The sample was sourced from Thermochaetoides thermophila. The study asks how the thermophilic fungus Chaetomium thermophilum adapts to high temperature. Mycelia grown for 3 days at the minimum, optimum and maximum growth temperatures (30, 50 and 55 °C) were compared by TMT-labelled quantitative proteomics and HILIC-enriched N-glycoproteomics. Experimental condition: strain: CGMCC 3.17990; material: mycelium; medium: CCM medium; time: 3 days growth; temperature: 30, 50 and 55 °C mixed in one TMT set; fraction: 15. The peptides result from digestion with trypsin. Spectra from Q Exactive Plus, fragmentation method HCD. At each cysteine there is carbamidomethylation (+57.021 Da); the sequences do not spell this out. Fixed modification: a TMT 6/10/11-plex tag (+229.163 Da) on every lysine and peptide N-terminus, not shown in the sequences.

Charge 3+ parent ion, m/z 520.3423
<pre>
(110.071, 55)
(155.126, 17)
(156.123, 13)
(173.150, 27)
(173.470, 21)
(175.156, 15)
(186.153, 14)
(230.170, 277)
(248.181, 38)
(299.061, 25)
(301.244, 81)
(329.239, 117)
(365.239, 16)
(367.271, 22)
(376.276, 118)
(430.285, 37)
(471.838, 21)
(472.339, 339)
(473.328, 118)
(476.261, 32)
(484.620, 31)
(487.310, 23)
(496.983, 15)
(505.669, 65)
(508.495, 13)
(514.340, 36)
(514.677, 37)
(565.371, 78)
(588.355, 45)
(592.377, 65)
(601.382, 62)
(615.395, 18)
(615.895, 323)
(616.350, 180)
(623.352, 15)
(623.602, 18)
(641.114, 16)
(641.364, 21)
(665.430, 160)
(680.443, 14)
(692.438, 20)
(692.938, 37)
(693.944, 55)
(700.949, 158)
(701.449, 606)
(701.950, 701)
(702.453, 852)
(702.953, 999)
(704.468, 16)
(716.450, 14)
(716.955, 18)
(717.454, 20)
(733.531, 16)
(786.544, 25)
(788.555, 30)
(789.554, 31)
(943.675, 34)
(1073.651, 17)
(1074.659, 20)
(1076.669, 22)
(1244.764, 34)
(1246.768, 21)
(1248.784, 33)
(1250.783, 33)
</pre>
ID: VTGEPLKK, probability 99%
Mods: only the fixed ones
Calculated mass: 1558.0063 Da
Precursor error: -0.8 ppm
Intensity explained: 28%
Backbone bonds with an ion: 6 of 7
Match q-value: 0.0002
Protein: NADH-ubiquinone oxidoreductase 78 kDa subunit, mitochondrial (CTHT_0005960, G0RYA1)
Location: 691-698
Taxon: Chaetomium thermophilum
Residues whose order the peaks leave open: P5-L6
Peaks accounted for:
230.170 whole tag
301.244 a1
329.239 b1
367.271 y2^2
376.276 y1
430.285 b2
472.339 y4^2
487.310 b3
514.340 precursor-H2O^3
514.677 precursor-H2O^3 M+1
565.371 y6^2
588.355 a4
592.377 b7^2
615.895 y7^2
616.350 b4
733.531 y2
943.675 y4